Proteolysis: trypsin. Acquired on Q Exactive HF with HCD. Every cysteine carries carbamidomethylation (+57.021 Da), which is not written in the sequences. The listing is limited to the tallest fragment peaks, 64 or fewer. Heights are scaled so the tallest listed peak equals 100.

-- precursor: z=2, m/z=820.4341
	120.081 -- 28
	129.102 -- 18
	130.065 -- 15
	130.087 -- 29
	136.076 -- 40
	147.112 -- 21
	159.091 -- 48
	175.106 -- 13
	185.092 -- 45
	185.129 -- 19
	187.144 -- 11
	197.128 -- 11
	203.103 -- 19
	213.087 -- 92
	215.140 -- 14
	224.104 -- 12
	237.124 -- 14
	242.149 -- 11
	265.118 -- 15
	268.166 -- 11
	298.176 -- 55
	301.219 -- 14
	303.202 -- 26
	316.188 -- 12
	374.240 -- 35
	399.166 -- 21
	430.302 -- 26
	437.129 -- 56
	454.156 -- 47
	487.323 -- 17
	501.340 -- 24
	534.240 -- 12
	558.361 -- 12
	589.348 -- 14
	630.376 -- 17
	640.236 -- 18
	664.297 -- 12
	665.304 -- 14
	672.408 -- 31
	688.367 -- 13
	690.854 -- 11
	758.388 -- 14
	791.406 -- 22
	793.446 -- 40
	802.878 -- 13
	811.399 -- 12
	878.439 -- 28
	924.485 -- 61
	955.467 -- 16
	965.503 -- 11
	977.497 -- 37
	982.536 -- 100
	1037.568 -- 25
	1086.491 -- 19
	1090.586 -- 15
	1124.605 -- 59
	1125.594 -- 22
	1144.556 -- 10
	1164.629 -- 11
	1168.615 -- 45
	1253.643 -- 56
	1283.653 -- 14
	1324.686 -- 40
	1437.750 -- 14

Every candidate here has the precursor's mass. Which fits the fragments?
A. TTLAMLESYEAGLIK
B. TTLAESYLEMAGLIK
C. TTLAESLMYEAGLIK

Option C.

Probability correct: 99%
Annotation:
mz,ion
924.485,y8
1124.605,y10
1253.643,y11
298.176,b3-H2O
185.092,b2-H2O
136.076,Imm-Y
793.446,y7
1324.686,y12
130.087,y1-NH3
430.302,y4
1037.568,y9
501.340,y5
147.112,y1
203.103,b2
129.102,y1-H2O
630.376,y6
1437.750,y13
175.106,a2
316.188,b3
242.149,int. AGL